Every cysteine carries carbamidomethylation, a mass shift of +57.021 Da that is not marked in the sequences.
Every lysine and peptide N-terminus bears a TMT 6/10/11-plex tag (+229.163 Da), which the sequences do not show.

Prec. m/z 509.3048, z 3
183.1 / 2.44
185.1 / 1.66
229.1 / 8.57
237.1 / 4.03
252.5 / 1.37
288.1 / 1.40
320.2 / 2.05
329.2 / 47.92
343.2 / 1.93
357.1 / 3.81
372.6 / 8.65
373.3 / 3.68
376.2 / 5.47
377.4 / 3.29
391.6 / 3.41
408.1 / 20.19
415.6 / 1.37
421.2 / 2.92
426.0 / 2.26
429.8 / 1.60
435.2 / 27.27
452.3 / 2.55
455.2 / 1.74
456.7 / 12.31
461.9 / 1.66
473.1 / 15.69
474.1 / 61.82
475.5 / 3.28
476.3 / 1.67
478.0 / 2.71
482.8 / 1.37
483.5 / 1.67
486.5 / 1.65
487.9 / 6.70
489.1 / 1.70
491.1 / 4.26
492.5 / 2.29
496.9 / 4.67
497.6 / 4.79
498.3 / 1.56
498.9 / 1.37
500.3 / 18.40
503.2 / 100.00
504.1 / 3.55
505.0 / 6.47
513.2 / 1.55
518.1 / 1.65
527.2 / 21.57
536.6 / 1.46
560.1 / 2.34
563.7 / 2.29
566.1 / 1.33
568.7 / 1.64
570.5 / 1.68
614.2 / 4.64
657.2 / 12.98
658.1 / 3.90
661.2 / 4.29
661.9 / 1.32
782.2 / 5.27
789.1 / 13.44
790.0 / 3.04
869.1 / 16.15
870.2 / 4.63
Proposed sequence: LPSSPASPSPK
Confidence: almost certain
Formula: C63[13C]8H118N14[15N]2O20 | Theoretical neutral mass: 1524.8917 Da | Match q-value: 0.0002 | Protein match: Band 4.1-like protein 1 (Epb41l1, Q9Z2H5) | Organism: Mus musculus | Precursor neutral mass: 1524.893 Da
Peaks accounted for: 237.1: y2^2, 329.2: y4^2, 372.6: y5^2, 376.2: y1, 391.6: b6^2, 408.1: y6^2, 435.2: b7^2, 456.7: y7^2, 473.1: y2, 500.3: y8^2, 503.2: precursor-H2O^3, 527.2: b3 or b9^2, 560.1: y3, 614.2: b4, 657.2: y4, 658.1: y4 M+1, 782.2: b6, 869.1: b7, 870.2: b7 M+1

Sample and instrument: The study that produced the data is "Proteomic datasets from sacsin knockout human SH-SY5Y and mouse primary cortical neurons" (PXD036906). Source organism: Mus musculus. Enzyme: trypsin. The method of fragmentation was CID. MS2 resolution: low (0.5 m/z tolerance).